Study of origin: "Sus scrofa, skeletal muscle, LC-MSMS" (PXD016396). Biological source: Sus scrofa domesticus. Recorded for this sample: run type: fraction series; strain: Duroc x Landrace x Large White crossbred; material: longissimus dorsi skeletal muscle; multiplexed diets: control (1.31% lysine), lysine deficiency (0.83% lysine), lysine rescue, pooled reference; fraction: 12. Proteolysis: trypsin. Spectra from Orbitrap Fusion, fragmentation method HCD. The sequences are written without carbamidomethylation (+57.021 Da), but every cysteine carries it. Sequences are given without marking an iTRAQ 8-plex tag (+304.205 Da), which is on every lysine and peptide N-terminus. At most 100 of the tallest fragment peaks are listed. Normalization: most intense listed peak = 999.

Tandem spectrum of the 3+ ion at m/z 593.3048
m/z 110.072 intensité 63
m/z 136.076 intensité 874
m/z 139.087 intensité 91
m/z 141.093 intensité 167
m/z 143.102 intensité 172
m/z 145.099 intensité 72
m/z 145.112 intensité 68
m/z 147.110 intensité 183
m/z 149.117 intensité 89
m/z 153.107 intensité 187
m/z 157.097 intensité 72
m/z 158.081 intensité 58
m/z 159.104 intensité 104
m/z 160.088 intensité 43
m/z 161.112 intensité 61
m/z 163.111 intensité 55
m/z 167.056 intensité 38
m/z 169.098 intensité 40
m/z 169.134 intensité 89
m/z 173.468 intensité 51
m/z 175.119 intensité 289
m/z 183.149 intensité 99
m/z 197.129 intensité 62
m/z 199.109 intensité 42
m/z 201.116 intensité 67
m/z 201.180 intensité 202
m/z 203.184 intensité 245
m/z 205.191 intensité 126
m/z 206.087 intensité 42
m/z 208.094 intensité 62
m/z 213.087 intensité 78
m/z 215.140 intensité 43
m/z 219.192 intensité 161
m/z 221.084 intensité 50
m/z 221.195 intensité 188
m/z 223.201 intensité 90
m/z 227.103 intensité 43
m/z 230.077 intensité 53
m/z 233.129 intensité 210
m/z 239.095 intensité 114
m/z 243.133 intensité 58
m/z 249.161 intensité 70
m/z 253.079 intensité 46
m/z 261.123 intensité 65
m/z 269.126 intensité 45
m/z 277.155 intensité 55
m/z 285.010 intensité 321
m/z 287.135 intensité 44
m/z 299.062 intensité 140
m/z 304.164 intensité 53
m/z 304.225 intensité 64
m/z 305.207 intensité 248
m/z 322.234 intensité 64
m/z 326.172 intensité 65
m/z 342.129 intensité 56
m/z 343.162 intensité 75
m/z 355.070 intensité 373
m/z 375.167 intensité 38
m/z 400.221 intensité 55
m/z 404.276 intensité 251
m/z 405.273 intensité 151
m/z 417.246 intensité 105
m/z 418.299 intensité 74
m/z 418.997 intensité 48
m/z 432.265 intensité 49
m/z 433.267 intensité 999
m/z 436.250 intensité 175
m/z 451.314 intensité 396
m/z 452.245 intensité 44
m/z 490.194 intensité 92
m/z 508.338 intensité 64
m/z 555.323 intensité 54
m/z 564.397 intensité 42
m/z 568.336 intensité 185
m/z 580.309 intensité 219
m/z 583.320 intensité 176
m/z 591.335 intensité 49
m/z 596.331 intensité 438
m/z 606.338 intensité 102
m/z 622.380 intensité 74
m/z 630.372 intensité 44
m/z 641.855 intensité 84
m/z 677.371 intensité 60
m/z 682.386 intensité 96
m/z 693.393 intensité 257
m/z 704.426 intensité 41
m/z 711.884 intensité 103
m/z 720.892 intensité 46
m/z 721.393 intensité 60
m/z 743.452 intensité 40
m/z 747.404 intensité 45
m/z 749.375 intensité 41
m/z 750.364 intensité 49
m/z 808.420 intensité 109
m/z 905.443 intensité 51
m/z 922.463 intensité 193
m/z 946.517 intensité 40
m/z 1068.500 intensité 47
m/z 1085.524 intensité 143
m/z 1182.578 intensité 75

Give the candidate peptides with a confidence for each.
1. QYPYNDLYLER (prob. 0.99)

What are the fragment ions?
136.08 (imm Y); 175.12 (y1); 287.14 (y2-NH3); 304.16 (y2); 343.16 (internal-NDL); 375.17 (internal-PYN); 400.22 (y3-NH3); 405.27 (a1); 417.25 (y3); 433.27 (b1); 490.19 (internal-PYND); 568.34 (a2); 580.31 (y4); 596.33 (b2); 693.39 (b3); 808.42 (y6); 905.44 (y7-NH3); 922.46 (y7); 1068.50 (b6-NH3); 1085.52 (b6); 1182.58 (y9)

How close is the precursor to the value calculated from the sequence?
Calculated m/z 593.3069 implies an error of -3.6 ppm.

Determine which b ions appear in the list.
b1, b2, b3 and b6.

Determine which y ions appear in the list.
y1, y2, y3, y4, y6, y7 and y9.

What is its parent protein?
NADH dehydrogenase [ubiquinone] 1 beta subcomplex subunit 8, mitochondrial (NDUFB8, F1RWL7), residues 160 to 170 (other genes whose proteins hold it: 1).